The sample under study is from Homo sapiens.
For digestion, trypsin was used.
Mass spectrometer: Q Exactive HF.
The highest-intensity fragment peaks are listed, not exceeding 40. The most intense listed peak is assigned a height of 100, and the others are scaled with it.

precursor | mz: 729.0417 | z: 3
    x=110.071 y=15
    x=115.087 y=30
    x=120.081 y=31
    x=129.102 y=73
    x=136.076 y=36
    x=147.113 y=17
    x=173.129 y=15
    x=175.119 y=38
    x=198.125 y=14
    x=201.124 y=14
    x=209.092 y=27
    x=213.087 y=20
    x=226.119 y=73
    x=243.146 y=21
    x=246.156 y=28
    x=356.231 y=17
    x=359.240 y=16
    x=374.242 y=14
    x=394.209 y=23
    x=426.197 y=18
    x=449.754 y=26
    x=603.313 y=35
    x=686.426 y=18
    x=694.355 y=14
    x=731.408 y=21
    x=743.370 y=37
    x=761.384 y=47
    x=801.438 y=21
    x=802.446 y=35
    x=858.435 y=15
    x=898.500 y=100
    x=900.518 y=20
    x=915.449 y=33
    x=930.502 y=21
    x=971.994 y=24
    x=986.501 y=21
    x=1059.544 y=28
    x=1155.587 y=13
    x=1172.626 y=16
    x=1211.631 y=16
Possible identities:
1) NKLNDLEDALQ[Deamidated]QAKEDLAR (confidence 95%)
Modified residues: deamidation on Q11
Molecular formula: C91H153N27O35
Calculated monoisotopic mass: 2184.1022 Da
Precursor mass error: +0.5 ppm
Bond coverage: 12 of 18
From protein: Keratin, type II cytoskeletal 1 (KRT1, P04264)
Species: Homo sapiens
Observed mass: 2184.103 Da
Marked peaks:
175.12  y(1)
246.16  y(2)
359.24  y(3)
603.31  y(5)
731.41  y(6)
802.45  y(7)
930.50  y(8)
1059.54  y(9)
1172.63  y(10)
858.44  y(15) 2+
915.45  y(16) 2+
971.99  y(17) 2+
243.15  b(2)
356.23  b(3)
226.12  b(2)-NH3